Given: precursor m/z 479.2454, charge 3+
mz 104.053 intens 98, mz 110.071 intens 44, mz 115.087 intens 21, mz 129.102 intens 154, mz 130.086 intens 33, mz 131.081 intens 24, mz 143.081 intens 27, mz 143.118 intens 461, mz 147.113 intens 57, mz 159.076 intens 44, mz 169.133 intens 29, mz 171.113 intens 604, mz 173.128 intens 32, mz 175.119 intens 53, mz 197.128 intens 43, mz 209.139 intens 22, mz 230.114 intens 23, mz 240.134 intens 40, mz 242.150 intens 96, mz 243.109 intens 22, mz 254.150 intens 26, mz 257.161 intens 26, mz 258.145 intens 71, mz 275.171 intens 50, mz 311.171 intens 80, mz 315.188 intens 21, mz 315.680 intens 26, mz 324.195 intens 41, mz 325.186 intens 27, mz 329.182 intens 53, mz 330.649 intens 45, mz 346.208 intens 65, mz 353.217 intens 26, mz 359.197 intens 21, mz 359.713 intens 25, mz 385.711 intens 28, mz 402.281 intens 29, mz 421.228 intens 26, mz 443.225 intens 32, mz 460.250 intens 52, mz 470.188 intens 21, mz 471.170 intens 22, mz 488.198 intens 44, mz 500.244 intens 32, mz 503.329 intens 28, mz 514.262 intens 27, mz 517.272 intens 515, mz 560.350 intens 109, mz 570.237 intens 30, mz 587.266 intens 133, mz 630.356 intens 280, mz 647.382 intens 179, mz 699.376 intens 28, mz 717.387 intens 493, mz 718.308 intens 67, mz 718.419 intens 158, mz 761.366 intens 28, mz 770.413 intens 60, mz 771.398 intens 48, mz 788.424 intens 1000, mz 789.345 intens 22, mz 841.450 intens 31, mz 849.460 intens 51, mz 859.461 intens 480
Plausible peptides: {"KEDDVMASGTVKR": 0.99}
Mods: none
Theoretical neutral mass: 1434.7137 Da
Precursor error: +0.5 ppm
Share of listed intensity explained: 23%
Bond coverage: 9 of 12
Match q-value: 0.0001
Organism: Homo sapiens
Precursor neutral mass: 1434.714 Da
Ion assignments: 630.356: y6-NH3+, 647.382: y6+, 718.419: y7+, 587.266: b5+, 560.350: y5+, 104.053: immonium M, 258.145: b2+, 718.308: b6+, 175.119: y1+, 849.460: y8+, 488.198: b4+, 324.195: y6++, 240.134: b2-H2O+, 570.237: b5-NH3+, 402.281: y3+, 503.329: y4+, 315.680: y6-NH3++, 359.713: y7++, 789.345: b7+, 471.170: b4-NH3+, 470.188: b4-H2O+, 315.188: y6-H2O++

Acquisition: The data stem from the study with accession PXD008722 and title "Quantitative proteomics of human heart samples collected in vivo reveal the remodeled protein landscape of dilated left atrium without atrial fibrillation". Sample from Homo sapiens. Digestion of the proteins employed trypsin. Note that the data were acquired on Q Exactive with HCD fragmentation.